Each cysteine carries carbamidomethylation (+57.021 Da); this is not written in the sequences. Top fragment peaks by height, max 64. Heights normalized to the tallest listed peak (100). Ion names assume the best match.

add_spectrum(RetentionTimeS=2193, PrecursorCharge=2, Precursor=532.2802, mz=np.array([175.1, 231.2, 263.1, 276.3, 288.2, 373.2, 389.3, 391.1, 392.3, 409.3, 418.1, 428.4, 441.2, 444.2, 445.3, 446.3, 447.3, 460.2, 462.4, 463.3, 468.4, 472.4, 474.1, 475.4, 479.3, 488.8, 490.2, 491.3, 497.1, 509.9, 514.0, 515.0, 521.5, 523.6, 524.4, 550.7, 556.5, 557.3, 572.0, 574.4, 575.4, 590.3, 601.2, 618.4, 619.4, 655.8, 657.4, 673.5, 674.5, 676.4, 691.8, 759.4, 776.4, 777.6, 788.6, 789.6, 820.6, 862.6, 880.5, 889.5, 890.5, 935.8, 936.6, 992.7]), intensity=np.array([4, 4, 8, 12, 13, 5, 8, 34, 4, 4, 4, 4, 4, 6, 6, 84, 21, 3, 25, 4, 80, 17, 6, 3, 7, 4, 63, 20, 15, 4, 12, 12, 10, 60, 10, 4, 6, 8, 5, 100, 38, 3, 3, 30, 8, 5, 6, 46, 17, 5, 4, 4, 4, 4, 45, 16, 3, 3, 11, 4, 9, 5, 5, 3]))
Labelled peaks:
* 175.1 = y1
* 288.2 = y2
* 389.3 = y3
* 446.3 = y4
* 574.4 = y5
* 673.5 = y6
* 788.6 = y7
* 468.4 = y8++
* 992.7 = y9
* 497.1 = y9++
* 276.3 = b3
* 391.1 = b4
* 490.2 = b5
* 618.4 = b6
* 776.4 = b8
* 889.5 = b9
* 557.3 = y5-NH3
* 373.2 = b4-H2O
* 472.4 = b5-H2O
* 601.2 = b6-NH3
* 657.4 = b7-H2O
* 759.4 = b8-NH3
* 523.6 = parent-H2O++
* 392.3 = b4 M+1
* 447.3 = y4 M+1
* 491.3 = b5 M+1
* 575.4 = y5 M+1
* 619.4 = b6 M+1
* 674.5 = y6 M+1
* 789.6 = y7 M+1
Match: AGFDVQGTLR (firm)
Modifications: none
Elemental formula: C46H74N14O15
Calculated monoisotopic mass: 1062.5458 Da
Error: +0.0 ppm
Matched intensity: 78%
Source protein: Uncharacterized protein (ACA1_184650, L8H6D7)
Species: Acanthamoeba castellanii
Measured neutral mass: 1062.546 Da
Order taken from the database: none

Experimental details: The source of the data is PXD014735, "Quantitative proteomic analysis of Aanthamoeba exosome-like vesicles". Origin (species): Acanthamoeba castellanii. EVs isolated from cell-free PYG culture medium by centrifugation and exosome isolation reagent; 10 µg protein reduced, alkylated, trypsin digested in solution, desalted; nanoLC-LTQ-Orbitrap, CID, label-free. Recorded for this sample: strain: ATCC 30010; material: extracellular vesicles from culture supernatant; medium: PYG medium (proteose peptone yeast extract glucose); extract: exosome-like vesicle protein, trypsin digest, desalted. The protease used was trypsin. The instrument was LTQ Orbitrap, and the fragmentation method was CID. Fragments were measured at unit resolution, so match them within 0.5 m/z.